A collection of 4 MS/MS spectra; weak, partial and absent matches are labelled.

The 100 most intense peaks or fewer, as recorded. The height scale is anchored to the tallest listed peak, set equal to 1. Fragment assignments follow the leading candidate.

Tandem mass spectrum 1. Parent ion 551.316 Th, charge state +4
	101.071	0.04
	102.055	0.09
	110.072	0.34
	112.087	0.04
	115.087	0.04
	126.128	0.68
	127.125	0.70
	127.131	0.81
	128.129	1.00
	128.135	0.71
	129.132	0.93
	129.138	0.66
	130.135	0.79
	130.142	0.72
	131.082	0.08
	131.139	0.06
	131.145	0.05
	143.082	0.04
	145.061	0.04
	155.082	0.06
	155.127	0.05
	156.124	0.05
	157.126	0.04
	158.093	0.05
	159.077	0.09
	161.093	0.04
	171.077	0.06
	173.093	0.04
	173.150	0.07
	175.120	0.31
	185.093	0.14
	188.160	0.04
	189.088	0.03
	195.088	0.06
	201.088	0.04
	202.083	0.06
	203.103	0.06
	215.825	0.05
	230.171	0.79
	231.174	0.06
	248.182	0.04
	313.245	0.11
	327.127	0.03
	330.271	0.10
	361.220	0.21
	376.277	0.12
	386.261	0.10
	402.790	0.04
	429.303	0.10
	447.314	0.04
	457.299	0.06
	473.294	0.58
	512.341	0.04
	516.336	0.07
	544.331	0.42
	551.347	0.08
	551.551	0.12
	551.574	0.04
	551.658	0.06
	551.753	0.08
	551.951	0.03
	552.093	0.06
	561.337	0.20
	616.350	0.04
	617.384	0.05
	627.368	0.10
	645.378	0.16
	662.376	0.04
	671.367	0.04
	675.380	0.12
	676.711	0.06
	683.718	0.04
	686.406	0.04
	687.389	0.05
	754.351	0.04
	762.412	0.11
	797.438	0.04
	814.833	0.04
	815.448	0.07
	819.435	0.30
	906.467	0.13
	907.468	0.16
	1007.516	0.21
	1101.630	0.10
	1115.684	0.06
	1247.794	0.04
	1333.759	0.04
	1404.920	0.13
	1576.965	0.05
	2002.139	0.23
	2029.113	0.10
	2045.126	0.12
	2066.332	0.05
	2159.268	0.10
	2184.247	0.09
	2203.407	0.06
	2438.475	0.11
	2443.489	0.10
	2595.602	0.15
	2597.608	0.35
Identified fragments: -
Interpretation: no peptide assigned

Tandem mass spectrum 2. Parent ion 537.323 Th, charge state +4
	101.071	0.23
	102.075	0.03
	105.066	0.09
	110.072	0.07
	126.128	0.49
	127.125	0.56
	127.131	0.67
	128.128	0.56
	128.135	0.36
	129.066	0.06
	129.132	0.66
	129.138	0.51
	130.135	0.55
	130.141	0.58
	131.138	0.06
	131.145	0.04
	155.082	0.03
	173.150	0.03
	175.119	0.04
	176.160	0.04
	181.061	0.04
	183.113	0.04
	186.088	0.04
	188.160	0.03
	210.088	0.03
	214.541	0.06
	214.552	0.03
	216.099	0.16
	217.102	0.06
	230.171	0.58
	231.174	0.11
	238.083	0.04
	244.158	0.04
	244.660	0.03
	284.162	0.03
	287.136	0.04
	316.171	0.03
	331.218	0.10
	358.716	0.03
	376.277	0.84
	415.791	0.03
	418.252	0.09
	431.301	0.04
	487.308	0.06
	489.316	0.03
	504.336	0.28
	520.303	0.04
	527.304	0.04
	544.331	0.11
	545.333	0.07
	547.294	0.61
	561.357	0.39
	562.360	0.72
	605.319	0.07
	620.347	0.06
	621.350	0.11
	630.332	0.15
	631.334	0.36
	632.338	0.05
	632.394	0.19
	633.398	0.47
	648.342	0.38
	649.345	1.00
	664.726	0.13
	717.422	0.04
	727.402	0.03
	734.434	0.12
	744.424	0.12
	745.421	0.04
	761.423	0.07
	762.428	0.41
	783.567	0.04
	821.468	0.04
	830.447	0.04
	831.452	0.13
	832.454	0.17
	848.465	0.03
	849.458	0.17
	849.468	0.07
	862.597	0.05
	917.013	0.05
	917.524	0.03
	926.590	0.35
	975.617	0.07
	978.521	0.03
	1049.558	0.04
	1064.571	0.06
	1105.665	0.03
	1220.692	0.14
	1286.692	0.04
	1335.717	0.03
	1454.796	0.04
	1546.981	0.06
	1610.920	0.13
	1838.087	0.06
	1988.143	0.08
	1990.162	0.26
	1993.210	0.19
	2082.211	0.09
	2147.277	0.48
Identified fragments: -
Interpretation: unassigned

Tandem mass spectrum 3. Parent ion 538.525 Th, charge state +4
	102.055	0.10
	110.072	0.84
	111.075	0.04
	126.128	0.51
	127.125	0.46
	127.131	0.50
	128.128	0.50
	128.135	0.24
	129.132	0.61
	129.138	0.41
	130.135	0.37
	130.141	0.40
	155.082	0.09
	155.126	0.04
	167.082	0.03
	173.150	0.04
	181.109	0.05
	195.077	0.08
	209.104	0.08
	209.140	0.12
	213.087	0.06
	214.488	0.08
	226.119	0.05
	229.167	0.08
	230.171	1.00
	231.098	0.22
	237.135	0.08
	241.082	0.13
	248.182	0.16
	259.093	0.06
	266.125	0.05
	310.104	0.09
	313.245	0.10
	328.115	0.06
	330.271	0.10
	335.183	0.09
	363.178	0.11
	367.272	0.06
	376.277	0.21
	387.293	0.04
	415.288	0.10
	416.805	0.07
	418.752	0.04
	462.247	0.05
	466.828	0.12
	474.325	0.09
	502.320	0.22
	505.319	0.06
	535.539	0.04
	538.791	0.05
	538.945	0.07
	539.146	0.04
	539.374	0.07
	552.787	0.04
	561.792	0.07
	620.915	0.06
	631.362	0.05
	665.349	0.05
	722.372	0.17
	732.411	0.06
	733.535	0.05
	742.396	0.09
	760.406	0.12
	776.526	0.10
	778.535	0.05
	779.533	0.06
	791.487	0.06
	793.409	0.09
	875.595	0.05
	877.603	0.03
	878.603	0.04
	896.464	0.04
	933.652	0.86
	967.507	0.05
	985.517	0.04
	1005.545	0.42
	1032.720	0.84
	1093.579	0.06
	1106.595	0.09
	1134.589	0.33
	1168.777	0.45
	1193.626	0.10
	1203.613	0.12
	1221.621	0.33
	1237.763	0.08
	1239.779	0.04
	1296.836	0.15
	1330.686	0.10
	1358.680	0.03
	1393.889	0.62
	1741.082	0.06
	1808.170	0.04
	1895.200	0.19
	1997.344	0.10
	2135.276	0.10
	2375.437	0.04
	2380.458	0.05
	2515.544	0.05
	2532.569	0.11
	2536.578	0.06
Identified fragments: -
Interpretation: none found

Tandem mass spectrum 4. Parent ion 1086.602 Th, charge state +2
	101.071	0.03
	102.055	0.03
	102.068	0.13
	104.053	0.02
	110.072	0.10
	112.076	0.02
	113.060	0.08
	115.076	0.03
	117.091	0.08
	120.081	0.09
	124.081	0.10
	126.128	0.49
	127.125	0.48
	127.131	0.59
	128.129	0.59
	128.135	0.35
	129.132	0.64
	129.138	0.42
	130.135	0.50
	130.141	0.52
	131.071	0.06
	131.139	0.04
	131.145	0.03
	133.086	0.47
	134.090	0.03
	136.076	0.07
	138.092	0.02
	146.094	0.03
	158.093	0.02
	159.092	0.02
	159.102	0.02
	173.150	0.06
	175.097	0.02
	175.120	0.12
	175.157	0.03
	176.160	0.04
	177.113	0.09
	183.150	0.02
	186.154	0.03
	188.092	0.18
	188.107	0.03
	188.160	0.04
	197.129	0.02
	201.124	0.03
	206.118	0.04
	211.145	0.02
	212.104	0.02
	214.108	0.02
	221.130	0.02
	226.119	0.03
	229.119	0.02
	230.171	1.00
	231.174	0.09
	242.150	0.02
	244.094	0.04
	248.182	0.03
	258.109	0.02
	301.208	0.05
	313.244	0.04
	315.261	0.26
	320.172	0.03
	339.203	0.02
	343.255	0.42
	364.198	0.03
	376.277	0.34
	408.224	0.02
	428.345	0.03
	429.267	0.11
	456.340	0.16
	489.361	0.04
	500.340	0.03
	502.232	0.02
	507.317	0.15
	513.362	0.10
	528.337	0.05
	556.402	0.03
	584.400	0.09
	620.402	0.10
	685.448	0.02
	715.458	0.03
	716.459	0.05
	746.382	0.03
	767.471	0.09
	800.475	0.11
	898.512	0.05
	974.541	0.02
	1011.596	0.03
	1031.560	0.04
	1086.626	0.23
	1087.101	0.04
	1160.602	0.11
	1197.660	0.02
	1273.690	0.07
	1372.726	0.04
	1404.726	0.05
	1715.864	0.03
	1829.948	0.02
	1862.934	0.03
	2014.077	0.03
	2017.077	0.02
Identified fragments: -
Interpretation: none found

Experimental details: Species: Homo sapiens. The sample was digested using trypsin. The instrument used was Q Exactive HF-X. Where isotope peaks gave a fragment's charge, it was converted to its singly charged m/z.